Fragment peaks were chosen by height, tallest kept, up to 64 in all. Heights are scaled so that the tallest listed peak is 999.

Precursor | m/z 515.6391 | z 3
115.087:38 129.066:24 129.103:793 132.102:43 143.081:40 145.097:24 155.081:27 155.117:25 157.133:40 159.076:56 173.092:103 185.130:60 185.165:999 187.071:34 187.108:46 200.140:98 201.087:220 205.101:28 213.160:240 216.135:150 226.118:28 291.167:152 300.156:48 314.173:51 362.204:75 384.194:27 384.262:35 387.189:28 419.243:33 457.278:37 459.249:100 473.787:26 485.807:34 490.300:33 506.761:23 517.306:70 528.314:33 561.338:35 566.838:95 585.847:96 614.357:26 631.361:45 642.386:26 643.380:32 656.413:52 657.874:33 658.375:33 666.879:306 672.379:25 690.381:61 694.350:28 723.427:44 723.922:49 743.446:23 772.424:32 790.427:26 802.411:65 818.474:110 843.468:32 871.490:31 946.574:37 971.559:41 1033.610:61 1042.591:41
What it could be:
1. VIAEVSKKEAKAKGS (0.99)
Modified residues: none
Molecular formula: C67H121N19O22
Cleavages seen: 12 of 14
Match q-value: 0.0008
From protein: Large ribosomal subunit protein uL29 (rpmC, A0A0K2GAK8)
Specificity: one end was not made by the enzyme
Fragment annotation: 185.165 a2, 666.879 y13^2, 213.160 b2, 201.087 int. AE, 291.167 y3, 216.135 int. SK, 818.474 y8, 173.092 y4-NH3^2, 200.140 int. AK, 566.838 y11^2, 362.204 y4, 517.306 y10^2, 690.381 y7, 1033.610 y10, 185.130 int. IA, 314.173 int. IAE, 723.922 y14^2 13C, 300.156 int. AEV, 187.108 int. VS, 631.361 y12^2, 723.427 y14^2, 157.133 int. IA-CO, 457.278 int. KKEA, 946.574 y9, 561.338 y6, 490.300 y5, 658.375 y13-H2O^2 13C, 657.874 y13-H2O^2, 528.314 b10^2, 387.189 int. AEVS, 473.787 y9^2

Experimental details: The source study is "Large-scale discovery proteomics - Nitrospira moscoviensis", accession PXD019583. organism=Nitrospira moscoviensis. Experimental condition: strain: M-1; genome: NZ_CP011801.1; material: cells; medium: NOB mineral salts medium with nitrite; setting: membrane bioreactor, steady state; extract: membrane protein fraction (DDM solubilised). Digestion: chymotrypsin. Measured on Q Exactive.